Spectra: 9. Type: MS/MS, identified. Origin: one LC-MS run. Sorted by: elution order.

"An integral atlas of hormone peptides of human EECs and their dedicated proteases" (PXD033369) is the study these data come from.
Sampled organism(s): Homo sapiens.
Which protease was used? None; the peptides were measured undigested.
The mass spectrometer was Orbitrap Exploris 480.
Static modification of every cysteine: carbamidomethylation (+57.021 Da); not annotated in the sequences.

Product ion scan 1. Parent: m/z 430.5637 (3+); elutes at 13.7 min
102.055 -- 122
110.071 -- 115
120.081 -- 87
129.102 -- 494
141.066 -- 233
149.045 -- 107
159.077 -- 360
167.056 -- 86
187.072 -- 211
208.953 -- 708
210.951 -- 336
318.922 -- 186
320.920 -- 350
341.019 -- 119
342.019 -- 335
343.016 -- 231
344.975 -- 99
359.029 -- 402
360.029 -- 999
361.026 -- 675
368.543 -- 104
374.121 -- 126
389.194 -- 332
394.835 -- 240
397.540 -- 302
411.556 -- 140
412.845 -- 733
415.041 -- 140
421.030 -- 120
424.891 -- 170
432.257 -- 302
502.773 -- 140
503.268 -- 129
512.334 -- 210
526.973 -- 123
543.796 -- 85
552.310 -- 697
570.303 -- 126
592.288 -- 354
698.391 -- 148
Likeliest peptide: GEGRLGKCSARV (90%)
Calculated monoisotopic mass: 1288.6670 Da; Observed mass: 1288.669 Da
Fragment assignments: y4 (432.257) | y5 (592.288) | y10^2 (552.310) | y10^3 (368.543) | y11^3 (411.556) | b2 (187.072) | b6 (570.303) | b7 (698.391) | y10-17^2 (543.796) | a2 (159.077) | prec-17^3 (424.891) | imm. E (102.055)

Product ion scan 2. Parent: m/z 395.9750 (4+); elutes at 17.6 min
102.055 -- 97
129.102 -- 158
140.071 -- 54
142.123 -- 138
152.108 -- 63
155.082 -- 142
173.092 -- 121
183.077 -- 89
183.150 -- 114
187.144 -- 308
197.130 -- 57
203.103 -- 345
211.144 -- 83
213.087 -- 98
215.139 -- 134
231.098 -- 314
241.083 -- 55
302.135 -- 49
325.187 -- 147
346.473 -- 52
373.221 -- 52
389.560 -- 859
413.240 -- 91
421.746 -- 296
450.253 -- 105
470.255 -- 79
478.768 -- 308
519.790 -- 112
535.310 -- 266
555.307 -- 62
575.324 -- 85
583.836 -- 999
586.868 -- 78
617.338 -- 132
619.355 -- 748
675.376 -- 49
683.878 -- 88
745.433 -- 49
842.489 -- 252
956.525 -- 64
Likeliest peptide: LTEAPLNPKANREK (99%)
Calculated monoisotopic mass: 1579.8682 Da; Observed mass: 1579.871 Da
Fragment assignments: y5 (617.338) | y6 (745.433) | y6^2 (373.221) | y7 (842.489) | y7^2 (421.746) | y8 (956.525) | y8^2 (478.768) | y9^2 (535.310) | y10^2 (583.836) | y10^3 (389.560) | y11^2 (619.355) | y11^3 (413.240) | y12^2 (683.878) | b2 (215.139) | y1-18 (129.102) | y8-17^2 (470.255) | b2-18 (197.130) | a2 (187.144) | int(PL-28) (183.150) | int(TE-28) (203.103) | int(PL) (211.144) | int(TE-18) (213.087) | int(TE) (231.098) | int(TEA) (302.135) | int(PLN) (325.187) | imm. E (102.055)

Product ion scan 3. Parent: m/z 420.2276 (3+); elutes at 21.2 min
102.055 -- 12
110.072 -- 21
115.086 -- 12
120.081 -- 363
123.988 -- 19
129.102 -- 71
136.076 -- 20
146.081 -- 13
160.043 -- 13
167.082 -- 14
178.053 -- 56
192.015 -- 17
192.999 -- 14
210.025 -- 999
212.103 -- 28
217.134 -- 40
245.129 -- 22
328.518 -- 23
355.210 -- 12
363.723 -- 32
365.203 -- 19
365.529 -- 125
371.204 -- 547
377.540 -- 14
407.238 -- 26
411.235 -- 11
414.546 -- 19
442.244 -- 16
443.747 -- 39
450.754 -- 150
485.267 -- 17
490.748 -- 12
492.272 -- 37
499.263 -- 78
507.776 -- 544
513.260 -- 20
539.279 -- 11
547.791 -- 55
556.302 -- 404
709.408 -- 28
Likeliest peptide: FPNSSPGLRRQ (99%)
Calculated monoisotopic mass: 1257.6578 Da; Observed mass: 1257.661 Da
Fragment assignments: y6^2 (363.723) | y7^2 (407.238) | y8^2 (450.754) | y9^2 (507.776) | y10^2 (556.302) | y10^3 (371.204) | b2 (245.129) | y6-17 (709.408) | y6-17^2 (355.210) | y9-17^2 (499.263) | b10-18^2 (547.791) | a2 (217.134) | int(PN) (212.103) | imm. F (120.081)

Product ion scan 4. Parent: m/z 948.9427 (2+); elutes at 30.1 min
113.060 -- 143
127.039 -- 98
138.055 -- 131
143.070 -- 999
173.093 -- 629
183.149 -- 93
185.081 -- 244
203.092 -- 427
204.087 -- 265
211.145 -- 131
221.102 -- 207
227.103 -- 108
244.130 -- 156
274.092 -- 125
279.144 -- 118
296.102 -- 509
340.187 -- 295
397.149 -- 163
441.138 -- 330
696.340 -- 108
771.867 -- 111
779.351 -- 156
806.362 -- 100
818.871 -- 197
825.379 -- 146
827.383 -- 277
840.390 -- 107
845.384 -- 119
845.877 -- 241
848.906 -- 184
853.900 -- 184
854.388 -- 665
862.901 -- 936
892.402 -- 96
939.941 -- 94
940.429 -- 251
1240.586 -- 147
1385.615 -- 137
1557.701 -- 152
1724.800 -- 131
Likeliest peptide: LPEPMQESKAEGNNQAPG (90%)
Calculated monoisotopic mass: 1895.8683 Da; Observed mass: 1895.871 Da
Fragment assignments: y2 (173.093) | y3 (244.130) | y15 (1557.701) | y15^2 (779.351) | y17^2 (892.402) | b2 (211.145) | b3 (340.187) | b6 (696.340) | b7 (825.379) | b11 (1240.586) | b15^2 (827.383) | b16 (1724.800) | b16^2 (862.901) | b15-17^2 (818.871) | b16-18^2 (853.900) | b16-17^2 (854.388) | a2 (183.149) | prec-18^2 (939.941) | prec-17^2 (940.429) | int(PE) (227.103)

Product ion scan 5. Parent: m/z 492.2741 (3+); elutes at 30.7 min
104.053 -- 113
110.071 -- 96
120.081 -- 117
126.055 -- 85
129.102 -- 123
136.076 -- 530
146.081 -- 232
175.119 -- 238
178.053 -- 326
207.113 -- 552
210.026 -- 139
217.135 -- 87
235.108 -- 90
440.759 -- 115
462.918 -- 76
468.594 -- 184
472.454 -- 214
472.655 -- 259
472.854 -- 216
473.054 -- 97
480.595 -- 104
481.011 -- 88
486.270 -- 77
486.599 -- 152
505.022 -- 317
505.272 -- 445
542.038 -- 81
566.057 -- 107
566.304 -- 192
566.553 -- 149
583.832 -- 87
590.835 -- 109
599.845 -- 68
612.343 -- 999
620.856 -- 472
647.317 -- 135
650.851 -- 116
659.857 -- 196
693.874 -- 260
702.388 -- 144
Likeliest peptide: AYGFRGPGPQLRR (90%)
Calculated monoisotopic mass: 1473.7953 Da; Observed mass: 1473.800 Da
Fragment assignments: y1 (175.119) | y8^2 (440.759) | y11^2 (620.856) | y12^2 (702.388) | y12^3 (468.594) | b2 (235.108) | b12^2 (650.851) | y10-17^2 (583.832) | y11-17^2 (612.343) | y12-17^2 (693.874) | a2 (207.113) | prec-18^3 (486.270) | prec-17^3 (486.599) | imm. F (120.081) | imm. Y (136.076)

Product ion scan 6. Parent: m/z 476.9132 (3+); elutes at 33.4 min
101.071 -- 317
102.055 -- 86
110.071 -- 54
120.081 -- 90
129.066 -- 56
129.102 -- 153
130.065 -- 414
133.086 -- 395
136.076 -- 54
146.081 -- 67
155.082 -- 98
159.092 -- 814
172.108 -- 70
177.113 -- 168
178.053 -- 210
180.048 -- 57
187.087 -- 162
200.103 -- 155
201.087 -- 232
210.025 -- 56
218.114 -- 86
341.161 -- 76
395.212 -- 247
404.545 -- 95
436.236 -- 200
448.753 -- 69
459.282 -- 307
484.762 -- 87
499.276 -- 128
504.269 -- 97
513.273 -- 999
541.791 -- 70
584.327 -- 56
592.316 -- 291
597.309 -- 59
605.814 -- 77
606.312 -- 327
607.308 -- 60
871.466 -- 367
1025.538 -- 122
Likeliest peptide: REKGLSAEPGWQA (90%)
Calculated monoisotopic mass: 1427.7157 Da; Observed mass: 1427.718 Da
Fragment assignments: y2 (218.114) | b8 (871.466) | b8^2 (436.236) | b9^2 (484.762) | b10 (1025.538) | b10^2 (513.273) | b11^2 (606.312) | y2-18 (200.103) | y2-17 (201.087) | b10-18^2 (504.269) | b11-18^2 (597.309) | int(PG) (155.082) | int(PGW) (341.161) | imm. Q (101.071) | imm. E (102.055) | imm. W (159.092)

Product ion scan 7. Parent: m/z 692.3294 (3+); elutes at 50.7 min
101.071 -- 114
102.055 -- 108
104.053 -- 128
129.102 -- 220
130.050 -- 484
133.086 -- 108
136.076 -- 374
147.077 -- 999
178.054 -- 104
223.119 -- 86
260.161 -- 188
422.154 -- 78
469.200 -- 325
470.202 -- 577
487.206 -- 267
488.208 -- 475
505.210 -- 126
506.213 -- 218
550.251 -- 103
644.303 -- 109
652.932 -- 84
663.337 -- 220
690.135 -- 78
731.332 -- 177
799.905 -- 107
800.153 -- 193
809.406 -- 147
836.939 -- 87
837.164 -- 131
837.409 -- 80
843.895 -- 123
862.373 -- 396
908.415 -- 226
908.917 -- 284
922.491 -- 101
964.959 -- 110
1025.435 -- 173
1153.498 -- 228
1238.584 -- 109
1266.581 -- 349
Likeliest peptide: SRAEAESMYQIKYEELQ (99%)
Calculated monoisotopic mass: 2073.9677 Da; Observed mass: 2073.966 Da
Fragment assignments: y1 (147.077) | y2 (260.161) | y6 (809.406) | y7 (922.491) | b6 (644.303) | b7 (731.332) | b8 (862.373) | b9 (1025.435) | b10 (1153.498) | b11 (1266.581) | b14^2 (843.895) | b15^2 (908.415) | b16^2 (964.959) | y1-17 (130.050) | a11 (1238.584) | int(YEE) (422.154) | int(KYEE) (550.251) | imm. Q (101.071) | imm. E (102.055) | imm. M (104.053) | imm. Y (136.076) | b15^2 iso1 (908.917)

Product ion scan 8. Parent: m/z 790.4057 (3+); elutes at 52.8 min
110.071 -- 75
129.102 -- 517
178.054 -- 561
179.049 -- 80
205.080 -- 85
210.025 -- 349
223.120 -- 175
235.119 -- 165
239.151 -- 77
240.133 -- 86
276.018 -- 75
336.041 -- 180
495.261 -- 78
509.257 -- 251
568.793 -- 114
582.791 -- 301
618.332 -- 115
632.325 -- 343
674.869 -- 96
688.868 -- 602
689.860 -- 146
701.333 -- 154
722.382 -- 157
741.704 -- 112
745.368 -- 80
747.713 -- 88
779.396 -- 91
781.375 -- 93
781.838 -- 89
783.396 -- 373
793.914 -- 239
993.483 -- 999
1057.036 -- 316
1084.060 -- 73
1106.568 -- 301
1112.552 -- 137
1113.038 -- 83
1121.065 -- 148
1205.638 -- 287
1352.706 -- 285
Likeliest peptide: KQCKTHPHFVIPYRCLVGE (90%)
Calculated monoisotopic mass: 2368.1933 Da; Observed mass: 2368.195 Da
Fragment assignments: y2 (205.080) | y8 (993.483) | y9 (1106.568) | y10 (1205.638) | y11 (1352.706) | y13^2 (793.914) | y17^2 (1057.036) | y18^2 (1121.065) | y18^3 (747.713) | b6 (783.396) | b8^2 (509.257) | b9^2 (582.791) | b10^2 (632.325) | b11^2 (688.868) | y18-17^2 (1112.552) | b2-18 (239.151) | b2-17 (240.133) | int(HP) (235.119) | imm. H (110.071)

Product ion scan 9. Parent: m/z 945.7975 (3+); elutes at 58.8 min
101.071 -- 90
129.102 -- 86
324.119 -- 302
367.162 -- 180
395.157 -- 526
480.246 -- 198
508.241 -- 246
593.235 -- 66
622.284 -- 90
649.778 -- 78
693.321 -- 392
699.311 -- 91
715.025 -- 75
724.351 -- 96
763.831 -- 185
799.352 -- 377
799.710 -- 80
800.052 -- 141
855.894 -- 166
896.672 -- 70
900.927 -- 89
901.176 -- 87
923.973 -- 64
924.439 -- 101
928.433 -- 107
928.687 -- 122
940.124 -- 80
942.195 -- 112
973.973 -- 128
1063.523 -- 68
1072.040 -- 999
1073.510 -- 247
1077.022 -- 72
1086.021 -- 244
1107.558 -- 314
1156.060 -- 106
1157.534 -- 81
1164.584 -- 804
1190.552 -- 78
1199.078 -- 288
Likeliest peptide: [Gln->pyro-Glu]-QPDAINAPVTCCYNFTNRKISVQR (90%)
Calculated monoisotopic mass: 2834.3592 Da; Observed mass: 2834.371 Da
Fragment assignments: y15^2 (973.973) | y17^2 (1072.040) | y18^2 (1107.558) | y19^2 (1164.584) | b3 (324.119) | b4 (395.157) | b5 (508.241) | b6 (622.284) | b7 (693.321) | y17-17^2 (1063.523) | y19-17^2 (1156.060) | a4 (367.162) | a5 (480.246) | prec-17^3 (940.124) | imm. Q (101.071)